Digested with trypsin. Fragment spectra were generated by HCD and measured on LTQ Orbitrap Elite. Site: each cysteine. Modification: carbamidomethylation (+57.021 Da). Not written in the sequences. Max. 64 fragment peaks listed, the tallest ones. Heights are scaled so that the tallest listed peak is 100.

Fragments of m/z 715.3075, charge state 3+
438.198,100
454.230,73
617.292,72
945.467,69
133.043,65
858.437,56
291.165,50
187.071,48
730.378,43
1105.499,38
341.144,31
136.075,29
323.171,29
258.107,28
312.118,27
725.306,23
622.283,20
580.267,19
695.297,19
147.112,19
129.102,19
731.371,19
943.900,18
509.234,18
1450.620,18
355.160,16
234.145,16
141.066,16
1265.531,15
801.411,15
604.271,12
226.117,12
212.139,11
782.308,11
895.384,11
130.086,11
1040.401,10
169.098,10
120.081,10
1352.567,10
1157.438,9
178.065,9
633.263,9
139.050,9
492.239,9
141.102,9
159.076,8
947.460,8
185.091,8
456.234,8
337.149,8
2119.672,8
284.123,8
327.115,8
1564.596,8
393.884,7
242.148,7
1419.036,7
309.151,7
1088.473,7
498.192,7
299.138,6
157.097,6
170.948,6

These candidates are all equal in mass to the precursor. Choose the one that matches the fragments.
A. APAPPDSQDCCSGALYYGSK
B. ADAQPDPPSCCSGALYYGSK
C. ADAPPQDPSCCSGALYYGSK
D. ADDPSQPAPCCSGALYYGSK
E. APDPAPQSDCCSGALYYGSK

Answer: C, ADAPPQDPSCCSGALYYGSK.

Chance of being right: 0.99
Explained peaks: {"147.112": "y1", "234.145": "y2", "291.165": "y3", "454.230": "y4", "617.292": "y5", "309.151": "y5++", "730.378": "y6", "801.411": "y7", "858.437": "y8", "945.467": "y9", "1105.499": "y10", "1265.531": "y11", "633.263": "y11++", "1352.567": "y12", "725.306": "y13++", "895.384": "y16++", "943.900": "y17++", "187.071": "b2", "258.107": "b3", "355.160": "b4", "580.267": "b6", "695.297": "b7", "129.102": "y1-H2O", "130.086": "y1-NH3", "1088.473": "y10-NH3", "337.149": "b4-H2O", "159.076": "a2", "141.102": "int(AP-CO)", "157.097": "int(PS-CO)", "169.098": "int(AP)", "185.091": "int(PS)", "226.117": "int(PQ)", "242.148": "int(GAL)", "284.123": "int(DAP)", "323.171": "int(PPQ)", "341.144": "int(PQD)", "438.198": "int(PPQD)", "622.283": "int(PPQDPS)", "133.043": "imm C(cam)", "136.075": "imm Y"}